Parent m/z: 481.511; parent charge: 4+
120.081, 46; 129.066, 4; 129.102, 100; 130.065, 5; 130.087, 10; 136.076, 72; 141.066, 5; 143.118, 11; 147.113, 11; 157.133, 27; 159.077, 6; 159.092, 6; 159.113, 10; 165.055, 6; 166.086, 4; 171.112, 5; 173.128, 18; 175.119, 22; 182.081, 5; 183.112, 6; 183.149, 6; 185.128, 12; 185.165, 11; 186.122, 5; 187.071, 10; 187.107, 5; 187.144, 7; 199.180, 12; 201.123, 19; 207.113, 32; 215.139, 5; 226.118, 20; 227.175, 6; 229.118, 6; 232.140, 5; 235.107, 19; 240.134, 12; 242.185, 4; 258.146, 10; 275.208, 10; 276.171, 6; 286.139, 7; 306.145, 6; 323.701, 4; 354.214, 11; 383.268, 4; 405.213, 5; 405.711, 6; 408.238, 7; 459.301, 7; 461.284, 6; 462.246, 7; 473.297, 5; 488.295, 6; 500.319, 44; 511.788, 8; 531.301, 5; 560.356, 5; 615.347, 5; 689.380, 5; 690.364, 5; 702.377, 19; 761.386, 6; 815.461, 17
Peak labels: 120.081 is F immonium; 129.102 is y1-H2O; 130.087 is y1-NH3; 136.076 is Y immonium; 147.113 is y1; 275.208 is y2; 276.171 is b2; 286.139 is internal EVG; 306.145 is internal AYA; 354.214 is internal PQK; 405.213 is b3; 408.238 is y7 2+; 500.319 is y4; 615.347 is y5; 702.377 is y6; 761.386 is b7; 815.461 is y7
Plausible peptides: {"FKEVGEAYAILSDPQKK": "99%"}
Share of listed intensity explained: 48%; Backbone bonds with an ion: 9 of 16; Neutral mass: 1922.015 Da; Order not fixed by the main ion series: F1-K2, V4-A7, Y8-I10, P14-Q15

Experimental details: The protease here was trypsin. The measurements used Q Exactive as the mass spectrometer and HCD for fragmentation.